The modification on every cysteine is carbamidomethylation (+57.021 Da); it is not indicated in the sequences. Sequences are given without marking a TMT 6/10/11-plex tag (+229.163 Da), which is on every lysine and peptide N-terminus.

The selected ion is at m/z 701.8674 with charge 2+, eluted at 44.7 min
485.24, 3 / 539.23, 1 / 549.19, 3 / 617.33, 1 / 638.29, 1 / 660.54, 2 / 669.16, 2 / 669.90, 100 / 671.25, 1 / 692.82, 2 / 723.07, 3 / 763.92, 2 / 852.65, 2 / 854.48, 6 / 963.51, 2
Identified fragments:
485.24 → y6^2
539.23 → y2
549.19 → b3
638.29 → y3
692.82 → precursor-H2O^2
854.48 → y5
Candidate: GM(+15.99)DSEVYK
Match confidence: high, 90%
Close rivals: none
Formula: C55[13C]8H101N11[15N]2O20S; Calculated mass: 1401.7216 Da; Bonds covered: 4 of 7; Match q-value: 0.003; Taxon: Mus musculus; Neutral mass: 1401.720 Da

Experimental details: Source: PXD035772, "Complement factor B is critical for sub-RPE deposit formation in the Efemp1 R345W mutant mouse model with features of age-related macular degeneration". Species of origin: Mus musculus. Peptides were produced with trypsin as the protease. Instrument and fragmentation method: Orbitrap Fusion Lumos, CID. Low-resolution MS/MS; allow 0.5 m/z on fragment masses.